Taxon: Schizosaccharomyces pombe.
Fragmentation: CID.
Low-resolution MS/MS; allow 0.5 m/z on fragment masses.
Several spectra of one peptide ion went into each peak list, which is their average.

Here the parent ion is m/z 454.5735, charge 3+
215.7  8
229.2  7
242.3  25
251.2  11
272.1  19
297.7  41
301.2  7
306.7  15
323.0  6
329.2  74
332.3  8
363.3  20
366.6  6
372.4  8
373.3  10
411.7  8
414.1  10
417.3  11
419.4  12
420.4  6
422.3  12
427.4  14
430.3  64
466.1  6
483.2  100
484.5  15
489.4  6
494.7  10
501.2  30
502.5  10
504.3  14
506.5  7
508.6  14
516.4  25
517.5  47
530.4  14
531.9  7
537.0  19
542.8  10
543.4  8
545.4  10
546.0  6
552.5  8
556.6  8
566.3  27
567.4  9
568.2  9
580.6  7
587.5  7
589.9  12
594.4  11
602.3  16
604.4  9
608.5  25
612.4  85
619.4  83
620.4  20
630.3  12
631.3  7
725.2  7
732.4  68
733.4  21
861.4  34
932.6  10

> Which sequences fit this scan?
KFDIDIEATGPR
Estimated probability: 99%

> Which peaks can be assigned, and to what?
215.7 [y4^2+] | 251.2 [y5^2+] | 272.1 [y2] | 306.7 [y6-H2O^2+] | 329.2 [y3] | 363.3 [a3 or y7-H2O^2+] | 372.4 [y7^2+] | 422.3 [b7-H2O^2+] | 430.3 [y4] | 501.2 [y5] | 504.3 [b4] | 517.5 [b9^2+] | 537.0 [b10-H2O^2+] | 546.0 [b10^2+] | 594.4 [b11^2+] | 602.3 [b5-NH3] | 608.5 [y11-H2O^2+] | 619.4 [b5] | 620.4 [b5 isotope] | 630.3 [y6] | 732.4 [b6] | 733.4 [b6 isotope] | 861.4 [b7] | 932.6 [b8]

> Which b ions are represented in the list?
b4, b5, b6, b7, b8, b9, b10 and b11.